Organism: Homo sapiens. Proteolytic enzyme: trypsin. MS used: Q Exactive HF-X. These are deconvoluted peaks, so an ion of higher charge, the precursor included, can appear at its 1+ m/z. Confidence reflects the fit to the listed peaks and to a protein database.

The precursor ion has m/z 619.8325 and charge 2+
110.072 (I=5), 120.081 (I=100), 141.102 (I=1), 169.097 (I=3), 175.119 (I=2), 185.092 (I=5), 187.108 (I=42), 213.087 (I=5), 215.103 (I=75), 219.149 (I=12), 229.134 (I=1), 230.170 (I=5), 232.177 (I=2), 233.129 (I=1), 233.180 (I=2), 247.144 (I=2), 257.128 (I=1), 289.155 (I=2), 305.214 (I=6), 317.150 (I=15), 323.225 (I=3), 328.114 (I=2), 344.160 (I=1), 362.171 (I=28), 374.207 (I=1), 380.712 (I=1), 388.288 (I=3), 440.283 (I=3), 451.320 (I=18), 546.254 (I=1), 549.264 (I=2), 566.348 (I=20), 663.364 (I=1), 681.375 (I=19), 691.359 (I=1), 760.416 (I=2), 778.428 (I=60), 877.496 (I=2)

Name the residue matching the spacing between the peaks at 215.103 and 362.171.
Spacing 147.068 -> phenylalanine (F), residue mass 147.068.

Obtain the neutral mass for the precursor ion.
1237.650 Da, which is the difference m/z − 1.00728 multiplied by 2.

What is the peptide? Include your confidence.
DVFVPDDK[TMTpro] [very high]

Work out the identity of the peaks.
120.081: imm F
185.092: internal PD-CO
187.108: a_2
213.087: internal PD
215.103: b_2
219.149: internal VF-CO
247.144: internal VF
305.214: intact tag
328.114: internal PDD
344.160: b_3-H2O
362.171: b_3
380.712: y_4-H2O++
451.320: y_1
566.348: y_2
663.364: y_3-H2O
681.375: y_3
760.416: y_4-H2O
778.428: y_4
877.496: y_5

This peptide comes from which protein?
Myosin-7 (MYH7, P12883), residues 36 to 43.